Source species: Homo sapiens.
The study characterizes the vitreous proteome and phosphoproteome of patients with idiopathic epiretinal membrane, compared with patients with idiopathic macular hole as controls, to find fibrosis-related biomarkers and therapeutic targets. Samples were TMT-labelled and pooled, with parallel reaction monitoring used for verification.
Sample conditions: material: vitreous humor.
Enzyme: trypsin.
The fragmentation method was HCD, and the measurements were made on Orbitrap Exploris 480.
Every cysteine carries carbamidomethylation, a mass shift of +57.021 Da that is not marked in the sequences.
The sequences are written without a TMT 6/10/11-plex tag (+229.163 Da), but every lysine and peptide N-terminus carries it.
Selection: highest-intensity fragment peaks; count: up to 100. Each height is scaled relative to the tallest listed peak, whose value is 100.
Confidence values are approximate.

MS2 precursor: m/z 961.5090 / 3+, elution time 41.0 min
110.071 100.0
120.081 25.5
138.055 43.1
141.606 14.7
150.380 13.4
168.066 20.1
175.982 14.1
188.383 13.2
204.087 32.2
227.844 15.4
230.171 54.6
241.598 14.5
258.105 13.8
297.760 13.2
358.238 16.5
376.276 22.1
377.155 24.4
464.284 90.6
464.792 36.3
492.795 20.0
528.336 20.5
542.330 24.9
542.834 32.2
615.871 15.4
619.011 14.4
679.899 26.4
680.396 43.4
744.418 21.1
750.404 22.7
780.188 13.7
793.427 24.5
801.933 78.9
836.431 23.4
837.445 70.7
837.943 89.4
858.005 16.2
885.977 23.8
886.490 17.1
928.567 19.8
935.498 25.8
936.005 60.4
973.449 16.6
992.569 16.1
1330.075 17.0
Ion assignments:
m/z 110.071: imm H
m/z 120.081: imm F
m/z 230.171: tag ion
m/z 464.284: b(4)^2+
m/z 492.795: b(5)^2+
m/z 542.330: b(6)^2+
m/z 542.834: b(6)^2+ isotope
m/z 615.871: b(7)^2+
m/z 679.899: b(8)^2+
m/z 680.396: b(8)^2+ isotope
m/z 744.418: b(9)^2+
m/z 793.427: b(10)-NH3^2+
m/z 801.933: b(10)^2+
m/z 836.431: y(8)-CH4SO
m/z 837.445: b(11)^2+
m/z 837.943: b(11)^2+ isotope
m/z 885.977: b(12)^2+
m/z 935.498: b(13)^2+
Suggested sequence: QKPDGVFQEDAPVIHQEM[Oxidation]IGGL (0.75) / QKPDGVFQEDAPVIH[Oxidation]QEMIGGL (0.05) / something unlisted (0.20)
Observed mass: 2881.505 Da